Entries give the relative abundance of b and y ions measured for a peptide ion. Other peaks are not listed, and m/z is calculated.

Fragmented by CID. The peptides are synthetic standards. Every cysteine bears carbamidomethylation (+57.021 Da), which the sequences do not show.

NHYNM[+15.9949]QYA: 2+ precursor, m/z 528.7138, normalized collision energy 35
253.118 Th / 80 <y2>
381.177 Th / 10 <y3>
402.658 Th / 30 <b6(2+)>
484.190 Th / 999 <b7(2+)>
676.251 Th / 30 <b5>
804.309 Th / 160 <b6>
805.319 Th / 60 <y6>

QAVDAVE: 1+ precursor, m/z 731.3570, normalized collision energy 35
299.171 Th / 60 <b3>
414.198 Th / 80 <b4>
433.193 Th / 50 <y4>
485.235 Th / 400 <b5>
532.261 Th / 110 <y5>
584.304 Th / 999 <b6>

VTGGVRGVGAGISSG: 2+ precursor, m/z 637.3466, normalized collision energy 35
201.123 Th / 30 <b2>
250.103 Th / 180 <y3>
258.145 Th / 30 <b3>
315.166 Th / 30 <b4>
363.187 Th / 20 <y4>
392.227 Th / 10 <b9(2+)>
414.235 Th / 70 <b5>
420.209 Th / 110 <y5>
427.746 Th / 20 <b10(2+)>
456.257 Th / 100 <b11(2+)>
480.267 Th / 20 <y11(2+)>
491.246 Th / 100 <y6>
508.778 Th / 30 <y12(2+)>
512.799 Th / 420 <b12(2+)>
537.289 Th / 250 <y13(2+)>
548.267 Th / 549 <y7>
556.315 Th / 589 <b13(2+)>
570.336 Th / 200 <b6>
587.812 Th / 110 <y14(2+)>
599.831 Th / 500 <b14(2+)>
627.357 Th / 110 <b7>
647.336 Th / 10 <y8>
704.357 Th / 120 <y9>
726.426 Th / 709 <b8>
783.447 Th / 170 <b9>
854.484 Th / 400 <b10>
860.458 Th / 190 <y10>
911.506 Th / 200 <b11>
959.527 Th / 20 <y11>
1016.548 Th / 20 <y12>
1024.590 Th / 999 <b12>
1073.570 Th / 130 <y13>
1111.622 Th / 70 <b13>